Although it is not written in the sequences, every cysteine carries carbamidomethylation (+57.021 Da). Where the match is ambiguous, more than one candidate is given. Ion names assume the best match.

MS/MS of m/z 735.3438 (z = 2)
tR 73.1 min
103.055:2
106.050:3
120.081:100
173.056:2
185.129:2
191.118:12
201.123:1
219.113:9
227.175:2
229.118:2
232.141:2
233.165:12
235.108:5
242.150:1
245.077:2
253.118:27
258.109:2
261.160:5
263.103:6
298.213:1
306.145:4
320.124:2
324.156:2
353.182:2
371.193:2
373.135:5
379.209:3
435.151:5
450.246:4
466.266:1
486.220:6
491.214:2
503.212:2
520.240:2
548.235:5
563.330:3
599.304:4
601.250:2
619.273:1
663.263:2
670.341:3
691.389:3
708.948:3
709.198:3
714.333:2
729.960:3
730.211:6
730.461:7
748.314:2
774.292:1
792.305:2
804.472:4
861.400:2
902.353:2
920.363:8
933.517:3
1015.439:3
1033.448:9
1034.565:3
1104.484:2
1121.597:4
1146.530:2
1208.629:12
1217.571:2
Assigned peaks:
mz,ion
106.05,y1 +S
253.12,y2 +F
324.16,y3 +A
173.06,b2 +GD
320.12,b3 +F
435.15,b4 +D
548.24,b5 +L
663.26,b6 +D
792.31,b7 +E
920.36,b8 +Q
1033.45,b9 +I
1146.53,b10 +L
1217.57,b11 +A
235.11,y2-H2O
306.15,y3-H2O
774.29,b7-H2O
902.35,b8-H2O
1015.44,b9-H2O
520.24,a5
185.13,int(LA)
191.12,int(AF-CO)
201.12,int(DL-CO)
219.11,int(AF)
227.18,int(IL)
229.12,int(DL)
242.15,int(QI)
245.08,int(DE)
258.11,int(EQ)
263.10,int(DF)
298.21,int(ILA)
353.18,int(EQI-H2O)
371.19,int(EQI)
373.14,int(DEQ)
486.22,int(LDEQ)
491.21,int(DFDL)
120.08,Imm-F
Matches: {"GDFDLDEQILAFS": "99%"}
Mods: none; Theoretical neutral mass: 1468.6722 Da; Intensity explained: 70%; Bond coverage: 11 of 12; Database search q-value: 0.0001; Protein match: UDP-glucose 4-epimerase (slr1540, P73424); Location: 299-311; Taxon: Synechocystis sp.; Observed mass: 1468.673 Da
Likely also present: FLSSTELQIAFGR [z=2] - y2 232.14, b2 261.16, y3 379.21, y4 450.25, y5 563.33, y6 691.39, y7 804.47, y8 933.52, y9 1034.57, y10 1121.60, y11 1208.63

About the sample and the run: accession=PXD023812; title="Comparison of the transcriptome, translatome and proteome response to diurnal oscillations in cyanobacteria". Organism(s): Synechocystis sp. PCC 6803 substr. GT-I. The study asks why oscillating transcription under day-night cycles does not translate into oscillating protein levels in cyanobacteria. Synechocystis sp. PCC 6803 was grown in a turbidostat photobioreactor under an artificial sinusoidal day-night light regime and sampled at five diurnal time points in duplicate. The runs are the shotgun proteomics layer of a transcriptome, translatome and proteome comparison. Recorded for this sample: strain: PCC 6803 substrain GT-I; material: cells; medium: BG-11; setting: turbidostat photobioreactor, artificial day-night light regime, 7% CO2. Digest: trypsin. The fragmentation method was HCD, and the measurements were made on Q Exactive HF.